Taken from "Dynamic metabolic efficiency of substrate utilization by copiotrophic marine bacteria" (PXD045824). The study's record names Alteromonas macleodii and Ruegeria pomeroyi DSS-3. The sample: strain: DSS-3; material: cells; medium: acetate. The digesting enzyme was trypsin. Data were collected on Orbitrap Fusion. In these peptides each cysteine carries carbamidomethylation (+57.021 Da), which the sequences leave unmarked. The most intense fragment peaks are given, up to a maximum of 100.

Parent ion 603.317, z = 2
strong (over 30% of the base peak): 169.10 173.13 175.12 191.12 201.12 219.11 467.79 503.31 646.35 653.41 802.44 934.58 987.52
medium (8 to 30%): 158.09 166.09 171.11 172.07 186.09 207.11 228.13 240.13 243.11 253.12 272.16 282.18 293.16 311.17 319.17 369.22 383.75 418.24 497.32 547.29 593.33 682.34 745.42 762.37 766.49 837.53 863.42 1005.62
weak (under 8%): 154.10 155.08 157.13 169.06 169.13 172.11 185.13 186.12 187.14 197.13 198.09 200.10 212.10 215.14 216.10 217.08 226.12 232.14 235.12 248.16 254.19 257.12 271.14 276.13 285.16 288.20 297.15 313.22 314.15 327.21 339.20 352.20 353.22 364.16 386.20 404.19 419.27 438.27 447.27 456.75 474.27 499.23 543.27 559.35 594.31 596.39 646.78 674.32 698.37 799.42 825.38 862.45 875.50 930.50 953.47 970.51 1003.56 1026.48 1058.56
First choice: FAGQGVVEVSGR, probability 99%
PTMs: none
Explained intensity: 31%
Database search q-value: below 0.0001
Species: Ruegeria pomeroyi
Precursor neutral mass: 1204.619 Da
Order not fixed by the main ion series: none
Fragment annotation: 175.12 (y1+) | 232.14 (y2+) | 319.17 (y3+) | 418.24 (y4+) | 547.29 (y5+) | 646.35 (y6+) | 745.42 (y7+) | 802.44 (y8+) | 930.50 (y9+) | 987.52 (y10+) | 1058.56 (y11+) | 219.11 (b2+) | 276.13 (b3+) | 404.19 (b4+) | 158.09 (y1-NH3+) | 456.75 (y9-H2O++) | 191.12 (a2+) | 594.31 (parent-H2O++) | 243.11 (GQG internal) | 257.12 (AGQ internal) | 285.16 (QGV internal) | 314.15 (AGQG internal)